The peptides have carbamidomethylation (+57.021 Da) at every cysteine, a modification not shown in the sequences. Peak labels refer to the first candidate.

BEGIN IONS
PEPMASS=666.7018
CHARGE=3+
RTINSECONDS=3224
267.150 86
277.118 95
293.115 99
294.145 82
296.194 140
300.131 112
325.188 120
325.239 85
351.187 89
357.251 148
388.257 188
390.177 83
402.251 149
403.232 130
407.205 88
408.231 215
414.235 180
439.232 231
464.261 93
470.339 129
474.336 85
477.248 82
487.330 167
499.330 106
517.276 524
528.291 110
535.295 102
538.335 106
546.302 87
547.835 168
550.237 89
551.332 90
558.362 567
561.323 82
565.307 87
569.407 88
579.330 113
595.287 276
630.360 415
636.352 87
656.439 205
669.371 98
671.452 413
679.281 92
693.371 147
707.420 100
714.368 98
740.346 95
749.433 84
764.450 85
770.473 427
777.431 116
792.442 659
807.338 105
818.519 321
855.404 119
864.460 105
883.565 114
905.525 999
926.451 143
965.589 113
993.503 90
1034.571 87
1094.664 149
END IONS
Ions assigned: 388.26 (y3), 487.33 (y4), 558.36 (y5), 671.45 (y6), 818.52 (y7), 965.59 (y8)
Best candidate: IIPHDQNSGAFFIAVLQK
Confidence: probable
Also possible: none
Chemical formula: C93H144N24O25 | Theoretical neutral mass: 1997.0734 Da | Bonds covered: 6 of 17 | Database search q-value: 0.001 | Residues the ladder does not order: I1-A10, L16-K18

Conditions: Sample origin: Hordeum vulgare. Sample conditions: strain: Morex. Digestion protease: trypsin. The peptides were measured on maXis.